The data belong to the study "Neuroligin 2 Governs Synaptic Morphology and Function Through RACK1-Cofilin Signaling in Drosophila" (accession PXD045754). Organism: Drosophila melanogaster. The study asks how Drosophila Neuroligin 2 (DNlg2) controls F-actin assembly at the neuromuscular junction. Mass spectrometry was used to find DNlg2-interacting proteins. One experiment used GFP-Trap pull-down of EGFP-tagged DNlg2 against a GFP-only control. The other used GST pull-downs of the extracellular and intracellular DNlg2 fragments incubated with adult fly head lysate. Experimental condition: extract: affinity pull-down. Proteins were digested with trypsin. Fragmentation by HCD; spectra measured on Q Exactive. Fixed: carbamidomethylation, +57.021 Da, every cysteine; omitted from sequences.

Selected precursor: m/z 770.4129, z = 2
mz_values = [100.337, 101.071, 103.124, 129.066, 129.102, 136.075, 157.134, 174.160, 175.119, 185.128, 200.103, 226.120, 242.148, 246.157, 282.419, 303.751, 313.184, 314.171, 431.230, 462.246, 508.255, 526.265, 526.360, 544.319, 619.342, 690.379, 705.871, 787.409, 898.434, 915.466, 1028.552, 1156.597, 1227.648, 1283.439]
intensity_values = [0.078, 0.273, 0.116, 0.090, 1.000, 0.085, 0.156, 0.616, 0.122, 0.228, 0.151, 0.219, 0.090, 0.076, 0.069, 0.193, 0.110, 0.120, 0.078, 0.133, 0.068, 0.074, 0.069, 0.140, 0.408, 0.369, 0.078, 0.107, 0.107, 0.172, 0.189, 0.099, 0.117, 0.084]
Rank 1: LAQAQLQQDLNAAR
Est. probability: 99%
Molecular formula: C64H110N22O22
Observed mass: 1538.811 Da
Annotated peaks:
  101.071 imm. Q
  157.134 a2
  175.119 y1
  185.128 b2
  246.157 y2
  313.184 b3
  431.230 y4
  544.319 y5
  787.409 y7
  898.434 y8-NH3
  915.466 y8
  1028.552 y9
  1156.597 y10
  1227.648 y11